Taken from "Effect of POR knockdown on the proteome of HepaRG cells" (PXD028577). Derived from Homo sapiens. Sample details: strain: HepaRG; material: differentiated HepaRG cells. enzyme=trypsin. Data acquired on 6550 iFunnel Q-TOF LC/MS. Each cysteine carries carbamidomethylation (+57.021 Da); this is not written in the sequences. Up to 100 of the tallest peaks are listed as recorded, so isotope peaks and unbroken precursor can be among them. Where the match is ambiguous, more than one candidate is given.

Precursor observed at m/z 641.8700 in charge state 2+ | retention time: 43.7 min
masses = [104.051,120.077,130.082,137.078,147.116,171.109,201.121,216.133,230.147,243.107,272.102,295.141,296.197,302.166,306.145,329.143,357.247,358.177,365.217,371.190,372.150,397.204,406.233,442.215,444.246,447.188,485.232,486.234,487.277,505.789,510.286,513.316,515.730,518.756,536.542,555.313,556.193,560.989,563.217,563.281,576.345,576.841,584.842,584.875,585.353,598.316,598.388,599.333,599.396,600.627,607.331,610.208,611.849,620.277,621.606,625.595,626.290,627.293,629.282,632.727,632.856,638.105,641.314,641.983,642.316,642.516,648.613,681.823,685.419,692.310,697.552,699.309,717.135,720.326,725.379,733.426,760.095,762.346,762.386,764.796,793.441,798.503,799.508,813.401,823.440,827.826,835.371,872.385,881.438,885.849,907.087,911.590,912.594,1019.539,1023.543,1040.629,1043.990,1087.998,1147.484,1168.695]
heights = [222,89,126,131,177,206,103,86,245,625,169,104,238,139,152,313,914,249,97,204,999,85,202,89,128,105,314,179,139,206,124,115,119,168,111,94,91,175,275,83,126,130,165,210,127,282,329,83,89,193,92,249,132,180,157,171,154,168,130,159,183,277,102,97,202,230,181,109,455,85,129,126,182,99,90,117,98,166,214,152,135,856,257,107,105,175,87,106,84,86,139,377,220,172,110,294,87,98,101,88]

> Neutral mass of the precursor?
1281.725 Da, where the mass equals 2 times (m/z − 1.00728).

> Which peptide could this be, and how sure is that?
* [Carbamyl]-AQEILSQLPIK | highly likely

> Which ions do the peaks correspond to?
y3 = 357.25 | y5 = 598.39 | y6 = 685.42 | y7 = 798.50 | y8 = 911.59 | y9 = 1040.63 | y10 = 1168.70 | y10^2 = 584.84 | b2 = 243.11 | b3 = 372.15 | b4 = 485.23 | b5 = 598.32 | b7 = 813.40 | b9 = 1023.54 | parent-H2O^2 = 632.86 | internal QEI = 371.19 | b4 M+1 = 486.23 | y5 M+1 = 599.40 | y7 M+1 = 799.51 | y8 M+1 = 912.59